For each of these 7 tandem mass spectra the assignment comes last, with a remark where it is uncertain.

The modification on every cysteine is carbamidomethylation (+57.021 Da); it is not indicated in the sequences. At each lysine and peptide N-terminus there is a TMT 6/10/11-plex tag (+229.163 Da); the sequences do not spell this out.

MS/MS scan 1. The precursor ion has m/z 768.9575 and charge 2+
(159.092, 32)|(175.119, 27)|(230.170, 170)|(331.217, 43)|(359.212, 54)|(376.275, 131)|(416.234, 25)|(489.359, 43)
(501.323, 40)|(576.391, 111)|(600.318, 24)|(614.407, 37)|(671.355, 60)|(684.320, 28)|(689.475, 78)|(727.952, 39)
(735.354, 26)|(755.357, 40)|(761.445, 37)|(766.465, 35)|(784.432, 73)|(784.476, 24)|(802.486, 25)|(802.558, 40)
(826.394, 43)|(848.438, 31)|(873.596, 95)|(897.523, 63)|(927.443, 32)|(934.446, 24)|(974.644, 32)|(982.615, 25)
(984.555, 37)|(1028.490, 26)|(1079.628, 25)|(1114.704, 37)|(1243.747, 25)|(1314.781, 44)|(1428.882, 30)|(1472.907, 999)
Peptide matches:
- EGM(ox)TAIISIK (confidence 35%)
- EGM(ox)TAILSIK (confidence 30%)
- EGM(ox)TAIISLK (confidence 30%)
Mass alone cannot separate the I and L versions.
Measured neutral mass: 1535.900 Da
Assigned peaks, taking the likeliest candidate: 230.170: intact tag, 331.217: a1, 359.212: b1, 376.275: y1, 416.234: b2, 489.359: y2, 576.391: y3, 600.318: b4-CH4SO, 671.355: b5-CH4SO, 689.475: y4, 735.354: b5, 802.558: y5, 848.438: b6, 873.596: y6, 897.523: b7-CH4SO, 974.644: y7, 984.555: b8-CH4SO, 1114.704: y9-CH4SO

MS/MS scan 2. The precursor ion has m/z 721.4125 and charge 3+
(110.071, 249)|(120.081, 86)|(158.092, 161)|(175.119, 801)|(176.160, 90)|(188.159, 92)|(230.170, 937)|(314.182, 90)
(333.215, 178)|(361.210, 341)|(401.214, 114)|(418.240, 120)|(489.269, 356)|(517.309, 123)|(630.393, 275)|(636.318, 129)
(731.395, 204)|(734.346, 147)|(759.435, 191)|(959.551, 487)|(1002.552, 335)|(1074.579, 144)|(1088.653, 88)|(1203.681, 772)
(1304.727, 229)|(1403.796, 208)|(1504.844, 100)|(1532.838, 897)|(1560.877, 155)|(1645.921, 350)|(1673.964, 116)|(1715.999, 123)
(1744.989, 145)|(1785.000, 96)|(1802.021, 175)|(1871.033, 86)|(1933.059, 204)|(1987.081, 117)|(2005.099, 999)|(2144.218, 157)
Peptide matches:
- MQIEKDTVEIVSGVR (confidence 99%)
Error: -1.2 ppm | Share of listed intensity explained: 74% | Measured neutral mass: 2161.216 Da
Assigned peaks: 158.092: y1-NH3, 175.119: y1, 230.170: intact tag, 314.182: y3-NH3, 333.215: a1, 361.210: b1, 401.214: y4-NH3, 418.240: y4, 489.269: b2, 517.309: y5, 630.393: y6, 731.395: b4, 759.435: y7, 959.551: y9, 1074.579: y10, 1088.653: b5, 1203.681: b6, 1304.727: b7, 1403.796: b8, 1504.844: a9, 1532.838: b9, 1560.877: y12, 1645.921: b10, 1673.964: y13, 1744.989: b11, 1785.000: y14-NH3, 1802.021: y14, 1871.033: b13-H2O

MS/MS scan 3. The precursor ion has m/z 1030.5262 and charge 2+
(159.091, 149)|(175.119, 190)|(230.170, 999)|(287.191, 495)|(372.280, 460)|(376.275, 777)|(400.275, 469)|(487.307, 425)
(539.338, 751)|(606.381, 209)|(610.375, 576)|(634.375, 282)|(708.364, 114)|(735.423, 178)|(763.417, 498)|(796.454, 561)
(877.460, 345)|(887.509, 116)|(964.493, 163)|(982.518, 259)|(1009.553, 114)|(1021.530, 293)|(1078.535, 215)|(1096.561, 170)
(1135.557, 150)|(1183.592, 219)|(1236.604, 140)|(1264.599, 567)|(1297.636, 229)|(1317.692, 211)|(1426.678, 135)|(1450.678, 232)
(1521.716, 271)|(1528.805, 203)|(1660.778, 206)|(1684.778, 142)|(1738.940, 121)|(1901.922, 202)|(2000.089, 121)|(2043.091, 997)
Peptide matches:
- GISFENSNGEWAYK (confidence 99%)
Error: -1.8 ppm | Share of listed intensity explained: 82% | Measured neutral mass: 2059.038 Da
Assigned peaks: 159.091: immonium W, 230.170: intact tag, 287.191: b1, 372.280: a2, 376.275: y1, 400.275: b2, 487.307: b3, 539.338: y2, 606.381: a4, 610.375: y3, 634.375: b4, 735.423: a5, 763.417: b5, 796.454: y4, 877.460: b6, 964.493: b7, 982.518: y6, 1021.530: prec-H2O++, 1078.535: b8, 1096.561: y7, 1135.557: b9, 1183.592: y8, 1236.604: a10, 1264.599: b10, 1297.636: y9, 1426.678: y10, 1450.678: b11, 1521.716: b12, 1660.778: y12, 1684.778: b13

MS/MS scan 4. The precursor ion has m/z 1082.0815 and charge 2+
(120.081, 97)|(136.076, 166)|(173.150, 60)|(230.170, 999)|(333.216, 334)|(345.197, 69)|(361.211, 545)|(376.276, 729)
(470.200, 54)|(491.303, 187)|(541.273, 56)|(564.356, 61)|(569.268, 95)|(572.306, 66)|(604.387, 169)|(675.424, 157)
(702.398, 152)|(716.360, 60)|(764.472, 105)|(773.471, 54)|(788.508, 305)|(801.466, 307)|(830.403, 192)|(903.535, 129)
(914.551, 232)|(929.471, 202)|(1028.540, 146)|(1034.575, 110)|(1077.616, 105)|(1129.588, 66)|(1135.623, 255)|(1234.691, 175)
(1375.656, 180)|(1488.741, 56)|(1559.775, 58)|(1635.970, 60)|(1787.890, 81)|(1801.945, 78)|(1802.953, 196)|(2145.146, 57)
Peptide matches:
- MPNGSNVVTMDLALDK (confidence 99%)
Error: +0.2 ppm | Share of listed intensity explained: 77% | Measured neutral mass: 2162.148 Da
Assigned peaks: 230.170: intact tag, 333.216: a1, 361.211: b1, 376.276: y1, 470.200: int(PNGSN), 491.303: y2, 569.268: int(PNGSNV), 572.306: b3, 604.387: y3, 675.424: y4, 716.360: b5, 788.508: y5, 830.403: b6, 903.535: y6, 929.471: b7, 1028.540: b8, 1034.575: y7, 1129.588: b9, 1135.623: y8, 1234.691: y9, 1375.656: b11, 1488.741: b12, 1559.775: b13, 1787.890: b15, 1802.953: y15

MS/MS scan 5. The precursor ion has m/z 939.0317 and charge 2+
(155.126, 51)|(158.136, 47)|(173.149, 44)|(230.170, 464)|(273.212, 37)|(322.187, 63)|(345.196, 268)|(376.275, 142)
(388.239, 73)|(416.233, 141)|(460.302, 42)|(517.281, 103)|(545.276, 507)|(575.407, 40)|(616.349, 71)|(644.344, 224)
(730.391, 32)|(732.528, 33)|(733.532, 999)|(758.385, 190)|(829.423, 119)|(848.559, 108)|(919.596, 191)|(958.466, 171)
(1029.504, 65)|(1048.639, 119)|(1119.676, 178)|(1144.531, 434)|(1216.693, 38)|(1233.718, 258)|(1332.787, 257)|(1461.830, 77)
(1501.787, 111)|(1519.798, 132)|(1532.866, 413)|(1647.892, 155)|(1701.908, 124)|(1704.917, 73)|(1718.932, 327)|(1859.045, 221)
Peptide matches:
- DAEVNAEADKK (confidence 99%)
Error: -1.2 ppm | Share of listed intensity explained: 81% | Measured neutral mass: 1876.049 Da
Assigned peaks: 230.170: intact tag, 345.196: b1, 376.275: y1, 388.239: a2, 416.233: b2, 517.281: a3, 545.276: b3, 616.349: a4, 644.344: b4, 730.391: a5, 733.532: y2, 758.385: b5, 829.423: b6, 848.559: y3, 919.596: y4, 958.466: b7, 1029.504: b8, 1048.639: y5, 1119.676: y6, 1144.531: b9, 1216.693: y7-NH3, 1233.718: y7, 1332.787: y8, 1461.830: y9, 1501.787: b10, 1532.866: y10

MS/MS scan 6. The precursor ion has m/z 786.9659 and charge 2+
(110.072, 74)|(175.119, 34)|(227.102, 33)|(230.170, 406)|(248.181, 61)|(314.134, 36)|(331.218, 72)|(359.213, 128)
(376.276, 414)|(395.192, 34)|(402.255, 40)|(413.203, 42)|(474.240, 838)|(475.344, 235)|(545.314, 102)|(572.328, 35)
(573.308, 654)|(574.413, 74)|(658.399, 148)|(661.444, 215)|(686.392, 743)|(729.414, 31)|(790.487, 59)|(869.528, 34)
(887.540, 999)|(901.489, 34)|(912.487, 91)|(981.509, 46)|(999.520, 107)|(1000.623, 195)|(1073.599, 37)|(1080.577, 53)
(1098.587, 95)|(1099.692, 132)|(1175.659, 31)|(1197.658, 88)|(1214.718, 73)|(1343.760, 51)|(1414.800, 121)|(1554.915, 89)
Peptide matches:
- EDVLPESVVK (confidence 99%)
Error: -0.2 ppm | Share of listed intensity explained: 90% | Measured neutral mass: 1571.917 Da
Assigned peaks: 227.102: int(PE), 230.170: intact tag, 314.134: int(PES), 331.218: a1, 359.213: b1, 376.276: y1, 413.203: int(PESV), 474.240: b2, 475.344: y2, 545.314: a3, 573.308: b3, 574.413: y3, 658.399: a4, 661.444: y4, 686.392: b4, 790.487: y5, 869.528: y6-H2O, 887.540: y6, 912.487: b6, 981.509: b7-H2O, 999.520: b7, 1000.623: y7, 1080.577: b8-H2O, 1098.587: b8, 1099.692: y8, 1197.658: b9, 1214.718: y9

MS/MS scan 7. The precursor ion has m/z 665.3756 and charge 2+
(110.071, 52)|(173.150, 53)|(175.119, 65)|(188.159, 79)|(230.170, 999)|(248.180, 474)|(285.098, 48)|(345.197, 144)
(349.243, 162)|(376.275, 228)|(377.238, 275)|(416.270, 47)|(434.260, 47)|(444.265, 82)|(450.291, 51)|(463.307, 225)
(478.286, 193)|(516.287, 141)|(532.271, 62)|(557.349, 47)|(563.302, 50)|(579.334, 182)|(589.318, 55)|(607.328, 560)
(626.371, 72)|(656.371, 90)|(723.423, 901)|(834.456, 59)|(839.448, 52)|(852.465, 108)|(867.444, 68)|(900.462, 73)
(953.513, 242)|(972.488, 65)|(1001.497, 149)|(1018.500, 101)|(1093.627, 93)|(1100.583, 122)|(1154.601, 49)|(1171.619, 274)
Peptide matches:
- FTEPYSK (confidence 99%)
Error: -1.2 ppm | Share of listed intensity explained: 66% | Measured neutral mass: 1328.737 Da
Assigned peaks: 230.170: intact tag, 349.243: a1, 376.275: y1, 377.238: b1, 450.291: a2, 463.307: y2, 478.286: b2, 579.334: a3, 589.318: b3-H2O, 607.328: b3, 626.371: y3, 656.371: prec-H2O++, 723.423: y4, 834.456: y5-H2O, 839.448: a5, 852.465: y5, 867.444: b5, 953.513: y6

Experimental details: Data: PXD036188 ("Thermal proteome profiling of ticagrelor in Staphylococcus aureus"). The analysed material came from Staphylococcus aureus. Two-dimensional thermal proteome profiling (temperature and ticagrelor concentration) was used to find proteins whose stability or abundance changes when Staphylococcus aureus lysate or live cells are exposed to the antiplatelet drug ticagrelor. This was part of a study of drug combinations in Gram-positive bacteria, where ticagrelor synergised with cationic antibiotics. Cells or lysate treated with ticagrelor doses, heated across a temperature range; soluble protein collected, processed by modified SP3, trypsin-digested, TMT-labelled, analysed by shotgun LC-MS/MS on a Q Exactive Orbitrap. Digestion was done with trypsin. Instrument: Q Exactive.